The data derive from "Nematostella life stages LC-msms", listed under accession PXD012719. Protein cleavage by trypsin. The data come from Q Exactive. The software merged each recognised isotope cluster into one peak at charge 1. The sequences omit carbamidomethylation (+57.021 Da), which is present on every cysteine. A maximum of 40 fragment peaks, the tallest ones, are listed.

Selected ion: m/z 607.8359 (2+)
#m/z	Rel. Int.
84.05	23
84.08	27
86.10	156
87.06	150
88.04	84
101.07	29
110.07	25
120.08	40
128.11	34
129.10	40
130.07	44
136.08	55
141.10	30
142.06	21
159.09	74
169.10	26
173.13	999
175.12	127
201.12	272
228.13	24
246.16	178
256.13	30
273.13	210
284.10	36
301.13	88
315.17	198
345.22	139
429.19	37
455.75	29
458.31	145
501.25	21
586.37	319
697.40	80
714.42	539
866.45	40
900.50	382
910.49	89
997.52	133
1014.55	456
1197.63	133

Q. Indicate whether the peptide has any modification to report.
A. No modifications to list.

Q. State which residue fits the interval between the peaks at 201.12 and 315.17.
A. A difference of 114.05 is observed; it matches asparagine (N), residue mass 114.04.

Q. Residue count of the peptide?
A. 10 residues.

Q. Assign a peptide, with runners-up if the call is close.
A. SINWQQLVAR
Chance of being right: 0.99

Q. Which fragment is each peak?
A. 84.05: immonium Q-NH3 | 86.10: immonium L/I | 87.06: immonium N | 101.07: immonium Q | 159.09: immonium W | 173.13: a2 | 175.12: y1 | 201.12: b2 | 228.13: internal IN | 246.16: y2 | 273.13: internal NW-CO | 301.13: internal NW | 315.17: b3 | 345.22: y3 | 429.19: internal NWQ | 458.31: y4 | 501.25: b4 | 586.37: y5 | 697.40: y6-NH3 | 714.42: y6 | 900.50: y7 | 997.52: y8-NH3 | 1014.55: y8

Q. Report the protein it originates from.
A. Uncharacterized protein (NEMVEDRAFT_v1g115630, A7SEW2), residues 334 to 343.

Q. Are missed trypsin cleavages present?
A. Zero missed sites.

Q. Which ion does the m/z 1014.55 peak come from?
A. The peak at m/z 1014.55 is the ion y8, which here means the last 8 residues (NWQQLVAR), charge 1+.

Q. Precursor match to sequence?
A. Using the theoretical m/z of 607.8357, one obtains an error of +0.4 ppm.